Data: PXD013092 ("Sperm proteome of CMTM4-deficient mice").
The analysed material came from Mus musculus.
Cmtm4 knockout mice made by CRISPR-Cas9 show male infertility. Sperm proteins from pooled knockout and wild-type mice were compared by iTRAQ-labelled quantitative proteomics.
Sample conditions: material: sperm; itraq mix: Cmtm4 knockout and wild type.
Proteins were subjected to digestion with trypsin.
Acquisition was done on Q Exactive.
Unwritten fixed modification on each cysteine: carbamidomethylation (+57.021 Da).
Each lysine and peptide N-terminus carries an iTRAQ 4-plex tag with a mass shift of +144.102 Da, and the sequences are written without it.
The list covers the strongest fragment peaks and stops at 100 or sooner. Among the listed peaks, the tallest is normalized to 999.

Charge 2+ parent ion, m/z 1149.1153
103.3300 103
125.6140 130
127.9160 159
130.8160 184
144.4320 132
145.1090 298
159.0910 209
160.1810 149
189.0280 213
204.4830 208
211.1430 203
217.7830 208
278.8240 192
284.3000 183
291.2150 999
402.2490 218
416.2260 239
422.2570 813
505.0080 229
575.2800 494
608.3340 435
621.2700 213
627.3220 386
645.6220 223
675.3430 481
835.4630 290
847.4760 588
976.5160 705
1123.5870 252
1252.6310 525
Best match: EATEKEFEPLLNWMK
Estimated confidence: 99%
Alternative assignments: none found
Modified residues: only the fixed ones | Elemental formula: C97[13C]9H165N22[15N]3O29S | Precursor mass error: +0.9 ppm | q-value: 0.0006 | Measured neutral mass: 2296.216 Da
What each peak is:
291.22	y1
422.26	y2
608.33	y3
835.46	y5
575.28	b4
847.48	b5
976.52	b6
1123.59	b7
1252.63	b8
675.34	b9²⁺
211.14	int(PL)
402.25	int(EK)
159.09	W immonium
145.11	intact tag